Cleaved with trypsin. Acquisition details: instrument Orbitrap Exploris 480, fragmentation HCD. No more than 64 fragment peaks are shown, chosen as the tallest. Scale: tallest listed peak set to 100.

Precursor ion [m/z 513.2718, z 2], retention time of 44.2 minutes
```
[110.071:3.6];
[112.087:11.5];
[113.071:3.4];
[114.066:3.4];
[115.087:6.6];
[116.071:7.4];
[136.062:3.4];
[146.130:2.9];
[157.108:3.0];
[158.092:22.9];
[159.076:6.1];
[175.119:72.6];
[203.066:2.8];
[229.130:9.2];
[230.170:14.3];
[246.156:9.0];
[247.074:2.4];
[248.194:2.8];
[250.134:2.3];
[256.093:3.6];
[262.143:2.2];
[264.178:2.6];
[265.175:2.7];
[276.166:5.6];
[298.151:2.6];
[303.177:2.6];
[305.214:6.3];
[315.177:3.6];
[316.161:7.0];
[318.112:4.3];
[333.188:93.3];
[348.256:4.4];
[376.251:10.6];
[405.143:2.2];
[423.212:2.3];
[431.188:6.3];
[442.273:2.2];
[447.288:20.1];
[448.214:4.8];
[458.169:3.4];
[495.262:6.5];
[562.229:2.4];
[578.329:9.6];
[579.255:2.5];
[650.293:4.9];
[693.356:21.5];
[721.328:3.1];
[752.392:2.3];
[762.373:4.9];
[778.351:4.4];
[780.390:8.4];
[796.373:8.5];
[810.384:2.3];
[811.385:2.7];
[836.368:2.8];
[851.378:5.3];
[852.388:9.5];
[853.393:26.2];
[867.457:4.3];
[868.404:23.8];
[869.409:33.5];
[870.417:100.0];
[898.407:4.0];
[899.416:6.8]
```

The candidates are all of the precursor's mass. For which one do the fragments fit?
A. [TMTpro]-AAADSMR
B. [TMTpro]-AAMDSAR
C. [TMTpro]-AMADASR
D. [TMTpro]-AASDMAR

B ([TMTpro]-AAMDSAR).

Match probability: 99%
Fragment assignments:
333.188 → y3
175.119 → y1
158.092 → y1-NH3
693.356 → b4
447.288 → b2
112.087 → immonium R-NH3
376.251 → b1
578.329 → b3
229.130 → y2-NH3
246.156 → y2
780.390 → b5
316.161 → y3-NH3
305.214 → intact tag
431.188 → y4-NH3
159.076 → internal-SA
650.293 → y6
762.373 → b5-H2O
448.214 → y4
348.256 → a1
318.112 → internal-AMD
315.177 → y3-H2O
157.108 → y1-H2O
203.066 → internal-DS
579.255 → y5
562.229 → y5-NH3
247.074 → internal-MD
752.392 → a5
405.143 → internal-AMDS